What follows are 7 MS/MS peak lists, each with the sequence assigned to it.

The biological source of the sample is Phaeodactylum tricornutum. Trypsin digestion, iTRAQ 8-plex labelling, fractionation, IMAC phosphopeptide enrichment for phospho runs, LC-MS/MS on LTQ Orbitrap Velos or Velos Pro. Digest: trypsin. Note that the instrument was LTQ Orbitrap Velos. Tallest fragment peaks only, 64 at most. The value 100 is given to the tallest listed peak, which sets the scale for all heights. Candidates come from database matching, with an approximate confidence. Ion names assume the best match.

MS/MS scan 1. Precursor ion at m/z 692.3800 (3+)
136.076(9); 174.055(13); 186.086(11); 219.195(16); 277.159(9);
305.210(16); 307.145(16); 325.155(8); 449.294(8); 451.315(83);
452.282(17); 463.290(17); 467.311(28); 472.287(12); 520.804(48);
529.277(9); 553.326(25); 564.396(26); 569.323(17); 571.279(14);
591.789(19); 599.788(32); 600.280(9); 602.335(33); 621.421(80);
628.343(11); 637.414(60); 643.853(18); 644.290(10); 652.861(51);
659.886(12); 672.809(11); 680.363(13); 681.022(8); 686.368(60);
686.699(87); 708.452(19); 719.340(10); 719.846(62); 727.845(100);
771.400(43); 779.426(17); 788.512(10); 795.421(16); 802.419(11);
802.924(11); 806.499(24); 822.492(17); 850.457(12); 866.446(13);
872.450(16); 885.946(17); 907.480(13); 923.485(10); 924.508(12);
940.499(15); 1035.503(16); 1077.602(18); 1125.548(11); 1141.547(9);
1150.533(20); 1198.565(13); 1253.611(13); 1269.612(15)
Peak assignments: 136.076 is immonium Y, 305.210 is cleaved tag, 463.290 is b6++, 472.287 is y4, 520.804 is b7++, 602.335 is b8++, 643.853 is b9-H2O++, 644.290 is y11++, 652.861 is b9++, 672.809 is y12++, 686.368 is prec-H2O+++, 686.699 is prec-NH3+++, 771.400 is y7, 788.512 is b5, 802.419 is b12++, 802.924 is b12++ 13C, 872.450 is y8, 1035.503 is y9, 1150.533 is y10
Potential peptides: {"[iTRAQ8plex]-SLILGHDYTPSDTVPR": "probable"}
Mods: an iTRAQ 8-plex tag on the N-terminus
Explained intensity: 34%
Observed mass: 2074.118 Da

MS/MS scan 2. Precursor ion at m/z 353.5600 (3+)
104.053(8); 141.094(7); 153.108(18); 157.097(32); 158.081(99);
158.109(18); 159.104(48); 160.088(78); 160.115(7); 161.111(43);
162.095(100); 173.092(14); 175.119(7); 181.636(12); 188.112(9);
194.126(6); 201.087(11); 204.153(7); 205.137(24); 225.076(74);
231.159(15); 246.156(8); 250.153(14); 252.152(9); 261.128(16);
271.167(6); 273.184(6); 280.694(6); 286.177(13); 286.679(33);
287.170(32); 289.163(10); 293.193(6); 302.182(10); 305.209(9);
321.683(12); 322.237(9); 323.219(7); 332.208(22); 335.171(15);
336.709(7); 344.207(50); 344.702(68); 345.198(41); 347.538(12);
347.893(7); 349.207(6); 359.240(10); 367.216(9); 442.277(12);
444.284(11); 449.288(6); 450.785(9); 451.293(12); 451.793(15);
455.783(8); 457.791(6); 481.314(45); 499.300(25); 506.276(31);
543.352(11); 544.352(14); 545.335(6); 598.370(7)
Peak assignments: 175.119 is y1, 231.159 is b1++, 250.153 is y5++, 280.694 is b2++, 289.163 is y3, 347.893 is prec-NH3+++, 499.300 is y5, 543.352 is b2-NH3, 598.370 is y6
Potential peptides: {"[iTRAQ8plex]-RVPIGGR": "probable"}
Mods: an iTRAQ 8-plex tag on the N-terminus
Explained intensity: 8%
Observed mass: 1057.658 Da

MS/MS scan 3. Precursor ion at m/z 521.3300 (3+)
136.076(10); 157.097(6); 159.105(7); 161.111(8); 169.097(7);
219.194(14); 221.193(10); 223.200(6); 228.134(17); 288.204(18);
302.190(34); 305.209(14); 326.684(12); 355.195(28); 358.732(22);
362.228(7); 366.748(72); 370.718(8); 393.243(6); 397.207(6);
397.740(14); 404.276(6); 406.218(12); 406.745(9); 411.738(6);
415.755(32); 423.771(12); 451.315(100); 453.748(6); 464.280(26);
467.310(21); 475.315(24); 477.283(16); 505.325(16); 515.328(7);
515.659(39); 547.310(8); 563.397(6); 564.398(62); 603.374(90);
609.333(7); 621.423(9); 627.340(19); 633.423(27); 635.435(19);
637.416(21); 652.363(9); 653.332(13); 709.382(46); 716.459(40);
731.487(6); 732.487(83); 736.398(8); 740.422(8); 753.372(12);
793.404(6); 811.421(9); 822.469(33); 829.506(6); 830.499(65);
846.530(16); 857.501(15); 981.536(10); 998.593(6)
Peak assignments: 169.097 is int PA, 228.134 is int IN, 305.209 is cleaved tag, 362.228 is b1, 366.748 is y4++, 423.771 is y5++, 451.315 is y1, 475.315 is b2, 515.328 is prec-H2O+++, 515.659 is prec-NH3+++, 564.398 is y2, 603.374 is b3, 635.435 is y3, 716.459 is b4, 732.487 is y4, 829.506 is y5-NH3, 830.499 is b5, 846.530 is y5, 998.593 is b7
Potential peptides: {"[iTRAQ8plex]-GLQINPALK[iTRAQ8plex]": "secure"}
Mods: an iTRAQ 8-plex tag on the N-terminus and an iTRAQ 8-plex tag on K9
Explained intensity: 52%
Observed mass: 1560.968 Da

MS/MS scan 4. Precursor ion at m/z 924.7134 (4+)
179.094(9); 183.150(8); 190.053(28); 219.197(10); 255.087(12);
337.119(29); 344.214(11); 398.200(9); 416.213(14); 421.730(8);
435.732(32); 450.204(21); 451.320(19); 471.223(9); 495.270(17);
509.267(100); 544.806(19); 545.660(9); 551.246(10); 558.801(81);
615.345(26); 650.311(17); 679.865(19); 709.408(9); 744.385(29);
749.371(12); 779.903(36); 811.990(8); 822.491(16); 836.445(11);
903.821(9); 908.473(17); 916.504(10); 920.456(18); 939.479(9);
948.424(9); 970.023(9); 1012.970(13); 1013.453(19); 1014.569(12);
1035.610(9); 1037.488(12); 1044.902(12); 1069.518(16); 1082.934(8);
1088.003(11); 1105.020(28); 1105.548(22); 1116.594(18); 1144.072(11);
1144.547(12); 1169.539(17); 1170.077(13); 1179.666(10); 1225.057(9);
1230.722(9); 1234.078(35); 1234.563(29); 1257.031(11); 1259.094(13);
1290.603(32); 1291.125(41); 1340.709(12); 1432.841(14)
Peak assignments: 435.732 is b5++, 509.267 is b6++, 551.246 is y5, 558.801 is b7++, 615.345 is b8++, 650.311 is y6, 679.865 is b9++, 744.385 is b10++, 749.371 is y7, 779.903 is b11++, 836.445 is b12++, 920.456 is prec-NH3++++, 1012.970 is y19++, 1069.518 is y20++, 1105.020 is y21++, 1116.594 is b7, 1169.539 is y22++, 1225.057 is y23-H2O++, 1234.078 is y23++, 1290.603 is y24++, 1340.709 is b9-H2O
Potential peptides: {"[iTRAQ8plex]-AIHDEFVIEEALM[Oxidation]TTVHAM[Oxidation]TATQAVVDSSSR": "probable"}
Mods: an iTRAQ 8-plex tag on the N-terminus, oxidation on M13 and oxidation on M19
Explained intensity: 49%
Observed mass: 3694.824 Da

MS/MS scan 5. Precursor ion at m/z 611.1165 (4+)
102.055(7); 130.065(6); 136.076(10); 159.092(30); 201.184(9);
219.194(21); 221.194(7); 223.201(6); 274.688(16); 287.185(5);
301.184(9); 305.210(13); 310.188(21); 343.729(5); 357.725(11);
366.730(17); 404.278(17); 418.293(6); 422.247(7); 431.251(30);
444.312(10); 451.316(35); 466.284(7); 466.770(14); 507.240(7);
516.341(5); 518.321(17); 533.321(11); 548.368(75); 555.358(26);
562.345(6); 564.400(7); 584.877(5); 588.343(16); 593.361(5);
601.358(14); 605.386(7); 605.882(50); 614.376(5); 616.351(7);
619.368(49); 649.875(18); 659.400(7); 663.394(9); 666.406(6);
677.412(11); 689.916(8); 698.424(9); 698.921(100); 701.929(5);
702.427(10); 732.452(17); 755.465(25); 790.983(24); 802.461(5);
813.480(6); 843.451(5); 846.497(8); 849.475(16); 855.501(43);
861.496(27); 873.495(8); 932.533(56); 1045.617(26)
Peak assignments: 102.055 is immonium E, 159.092 is immonium W, 274.688 is y2++, 305.210 is cleaved tag, 404.278 is b1, 451.316 is y1, 466.284 is y6+++, 518.321 is b2, 548.368 is y2, 555.358 is y4++, 562.345 is int K[iTRAQ8plex]E, 601.358 is b3-H2O, 605.882 is y5++, 619.368 is b3, 659.400 is y3-H2O, 663.394 is int TK[iTRAQ8plex]E, 677.412 is y3, 689.916 is y6-H2O++, 698.921 is y6++, 732.452 is b4, 755.465 is y7++, 790.983 is y8++, 846.497 is y9-H2O++, 849.475 is int WTK[iTRAQ8plex]E, 855.501 is y9++, 861.496 is b5, 932.533 is b6, 1045.617 is b7
Potential peptides: {"[iTRAQ8plex]-VNTLEAIWTK[iTRAQ8plex]EPK[iTRAQ8plex]": "secure"}
Mods: an iTRAQ 8-plex tag on the N-terminus, an iTRAQ 8-plex tag on K10 and an iTRAQ 8-plex tag on K13
Explained intensity: 68%
Observed mass: 2440.437 Da

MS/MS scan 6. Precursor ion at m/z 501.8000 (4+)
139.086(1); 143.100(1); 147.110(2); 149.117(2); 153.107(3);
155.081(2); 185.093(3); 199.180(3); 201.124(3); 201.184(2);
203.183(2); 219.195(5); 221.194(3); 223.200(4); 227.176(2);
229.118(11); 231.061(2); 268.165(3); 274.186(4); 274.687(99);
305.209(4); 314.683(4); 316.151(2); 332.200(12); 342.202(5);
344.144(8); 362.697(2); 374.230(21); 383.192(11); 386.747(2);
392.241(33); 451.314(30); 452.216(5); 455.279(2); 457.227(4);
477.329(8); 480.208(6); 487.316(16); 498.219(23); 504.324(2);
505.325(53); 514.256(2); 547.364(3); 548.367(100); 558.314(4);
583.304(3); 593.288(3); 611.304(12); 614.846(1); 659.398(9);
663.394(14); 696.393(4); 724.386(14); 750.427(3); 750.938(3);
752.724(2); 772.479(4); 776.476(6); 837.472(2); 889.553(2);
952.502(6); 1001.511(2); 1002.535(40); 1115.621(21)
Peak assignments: 155.081 is int PG, 199.180 is int LL-CO, 201.124 is int LD-CO, 227.176 is int LL, 229.118 is int LD, 231.061 is int DD, 268.165 is int LPG, 274.687 is y2++, 305.209 is cleaved tag, 332.200 is y3++, 342.202 is int DLL, 344.144 is int LDD, 383.192 is int PGLD, 392.241 is b1, 451.314 is y1, 457.227 is int LDDL, 477.329 is a2, 487.316 is b2-H2O, 498.219 is int PGLDD, 505.325 is b2, 548.367 is y2, 659.398 is b4, 663.394 is y3, 750.427 is y11++, 772.479 is b5, 776.476 is y4, 889.553 is y5, 1002.535 is b7, 1115.621 is b8
Potential peptides: {"[iTRAQ8plex]-SLPGLDDLLLDPK[iTRAQ8plex]": "secure"}
Mods: an iTRAQ 8-plex tag on the N-terminus and an iTRAQ 8-plex tag on K13
Explained intensity: 79%
Observed mass: 2003.171 Da

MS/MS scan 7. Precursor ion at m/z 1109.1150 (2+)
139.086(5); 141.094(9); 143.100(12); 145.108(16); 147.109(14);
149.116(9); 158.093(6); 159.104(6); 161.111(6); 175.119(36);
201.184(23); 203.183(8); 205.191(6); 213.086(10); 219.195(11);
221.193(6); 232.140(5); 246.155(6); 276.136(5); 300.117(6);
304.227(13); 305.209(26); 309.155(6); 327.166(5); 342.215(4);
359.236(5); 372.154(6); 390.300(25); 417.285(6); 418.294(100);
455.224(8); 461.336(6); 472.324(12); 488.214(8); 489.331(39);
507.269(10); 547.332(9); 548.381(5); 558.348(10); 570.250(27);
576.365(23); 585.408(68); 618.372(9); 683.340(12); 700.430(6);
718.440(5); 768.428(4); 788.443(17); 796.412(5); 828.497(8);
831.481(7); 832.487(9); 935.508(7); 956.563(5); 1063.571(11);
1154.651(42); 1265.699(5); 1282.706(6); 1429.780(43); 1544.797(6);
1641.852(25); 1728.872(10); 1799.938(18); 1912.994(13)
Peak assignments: 158.093 is y1-NH3, 175.119 is y1, 213.086 is int PD, 246.155 is y2, 276.136 is int FQ, 300.117 is int SPD, 305.209 is cleaved tag, 309.155 is int QPT-H2O, 327.166 is int QPT, 342.215 is y3-NH3, 359.236 is y3, 390.300 is a1, 418.294 is b1, 455.224 is int QPTQ, 461.336 is a2, 472.324 is y4, 488.214 is int PDFQ, 489.331 is b2, 558.348 is b3-H2O, 570.250 is int PTQQD, 576.365 is b3, 585.408 is y5, 700.430 is y6, 788.443 is b5, 828.497 is y7, 935.508 is b6, 956.563 is y8, 1063.571 is b7, 1154.651 is y10, 1265.699 is y11-NH3, 1282.706 is y11, 1429.780 is y12, 1544.797 is y13, 1641.852 is y14, 1728.872 is y15, 1799.938 is y16
Potential peptides: {"[iTRAQ8plex]-IASPDFQPTQQDILLAR": "secure"}
Mods: an iTRAQ 8-plex tag on the N-terminus
Explained intensity: 72%
Observed mass: 2216.215 Da